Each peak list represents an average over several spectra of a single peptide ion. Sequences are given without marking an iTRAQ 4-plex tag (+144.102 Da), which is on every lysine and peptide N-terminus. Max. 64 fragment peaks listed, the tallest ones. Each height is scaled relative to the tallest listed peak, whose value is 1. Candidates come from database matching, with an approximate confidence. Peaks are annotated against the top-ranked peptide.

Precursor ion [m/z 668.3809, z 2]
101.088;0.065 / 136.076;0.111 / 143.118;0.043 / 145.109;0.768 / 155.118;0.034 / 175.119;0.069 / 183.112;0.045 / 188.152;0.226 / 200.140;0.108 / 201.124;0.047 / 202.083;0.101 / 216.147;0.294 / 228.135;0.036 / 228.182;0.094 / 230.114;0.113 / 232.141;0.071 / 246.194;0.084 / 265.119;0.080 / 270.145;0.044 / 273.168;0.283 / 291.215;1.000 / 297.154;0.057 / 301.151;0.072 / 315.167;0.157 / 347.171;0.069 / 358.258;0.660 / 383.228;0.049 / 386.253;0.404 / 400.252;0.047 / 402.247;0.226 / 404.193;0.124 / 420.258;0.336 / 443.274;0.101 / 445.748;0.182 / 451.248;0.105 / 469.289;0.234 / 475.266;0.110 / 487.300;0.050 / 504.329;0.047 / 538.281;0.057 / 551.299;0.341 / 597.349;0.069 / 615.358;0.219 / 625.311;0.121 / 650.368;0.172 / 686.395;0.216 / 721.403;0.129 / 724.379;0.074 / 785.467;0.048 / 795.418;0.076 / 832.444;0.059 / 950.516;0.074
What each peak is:
whole tag	145.109
a1	188.152
b1	216.147
internal TQ	230.114
b2	273.168
y1	291.215
internal TQA	301.151
a3	358.258
b3	386.253
y2-H2O	402.247
y2	420.258
b4-H2O	469.289
b4	487.300
y3	551.299
b5-H2O	597.349
b5	615.358
y4	650.368
b6	686.395
y5	721.403
b7	785.467
y6-NH3	832.444
y7	950.516
Interpretation: AGLTQAVMEK
Conf.: very high, 99%
Bond coverage: 9 of 9; Stretches of unproven order: none

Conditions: Sample organism: Arabidopsis thaliana. Fragmentation technique: HCD.